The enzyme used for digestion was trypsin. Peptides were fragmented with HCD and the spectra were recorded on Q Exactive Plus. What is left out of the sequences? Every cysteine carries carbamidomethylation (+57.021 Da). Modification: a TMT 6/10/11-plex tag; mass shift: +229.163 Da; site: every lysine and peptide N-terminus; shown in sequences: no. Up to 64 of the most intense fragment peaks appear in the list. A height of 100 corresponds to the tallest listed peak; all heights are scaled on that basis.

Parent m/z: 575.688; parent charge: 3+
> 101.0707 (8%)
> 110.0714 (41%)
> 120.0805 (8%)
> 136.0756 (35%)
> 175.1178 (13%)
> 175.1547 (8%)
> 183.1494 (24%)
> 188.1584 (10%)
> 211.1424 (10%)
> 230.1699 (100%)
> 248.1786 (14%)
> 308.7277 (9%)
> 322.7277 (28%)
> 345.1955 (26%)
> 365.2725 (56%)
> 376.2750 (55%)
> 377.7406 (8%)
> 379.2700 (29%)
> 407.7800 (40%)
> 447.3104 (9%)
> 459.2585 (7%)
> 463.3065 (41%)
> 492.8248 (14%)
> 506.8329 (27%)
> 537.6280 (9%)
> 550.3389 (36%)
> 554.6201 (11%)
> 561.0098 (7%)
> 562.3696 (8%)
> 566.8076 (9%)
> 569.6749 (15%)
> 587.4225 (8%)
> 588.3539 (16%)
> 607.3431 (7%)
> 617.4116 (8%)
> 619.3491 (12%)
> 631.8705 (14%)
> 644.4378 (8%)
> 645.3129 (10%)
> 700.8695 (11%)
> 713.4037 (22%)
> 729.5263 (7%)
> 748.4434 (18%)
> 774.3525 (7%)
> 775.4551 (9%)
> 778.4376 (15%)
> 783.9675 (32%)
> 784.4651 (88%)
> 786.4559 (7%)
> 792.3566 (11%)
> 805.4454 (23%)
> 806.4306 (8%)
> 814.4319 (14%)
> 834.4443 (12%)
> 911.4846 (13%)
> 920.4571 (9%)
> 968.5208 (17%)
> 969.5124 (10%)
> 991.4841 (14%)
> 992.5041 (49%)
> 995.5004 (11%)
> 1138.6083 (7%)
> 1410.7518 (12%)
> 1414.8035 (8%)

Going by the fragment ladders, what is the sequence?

Since the precursor at m/z 575.688 has charge 3+, its neutral mass is 1724.042 Da.

y ladder (C-terminus first), start = water + proton (19.018):
y1 376.2750: +357.2572 = K(+229.16)
y2 463.3065: +87.0315 = S
y3 550.3389: +87.0324 = S
y4 713.4037: +163.0648 = Y
y(n) 968.5208: +255.1171 = an open gap
y(n) 1138.6083: +170.0875 = possibly A + V, or G + L/I (order not shown)
Last y -> MH+ (whole peptide): 586.44 = K(+229.16) with the terminal +229.16

b-ion ladder, read starting at the N-terminus, from a single proton (1.007):
b1 587.4225: +586.4152 = K(+229.16) with the terminal +229.16
b2 644.4378: +57.0153 = G

Given the precursor mass, the b ion at 644.4378 and the y ion at 968.5208 break bonds that are 113.10 apart: L/I

That gives KGL<255.1171>YSSK; these steps do not settle the rest. I and L are not distinguished.

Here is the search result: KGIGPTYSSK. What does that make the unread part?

Gap 255.1171 -> GPT (255.122)
Whole peptide: calculated 1724.044 Da, measured 1724.042.

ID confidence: 0.99
Peaks accounted for: 376.2750 = y1; 463.3065 = y2; 550.3389 = y3; 713.4037 = y4; 968.5208 = y7; 1138.6083 = y9; 587.4225 = b1; 644.4378 = b2; 322.7277 = b2(2+); 379.2700 = b3(2+); 407.7800 = b4(2+); 506.8329 = b6(2+); 588.3539 = b7(2+); 631.8705 = b8(2+); 729.5263 = a3; 569.6749 = p-18(3+); 136.0756 = imm Y; 230.1699 = cleaved tag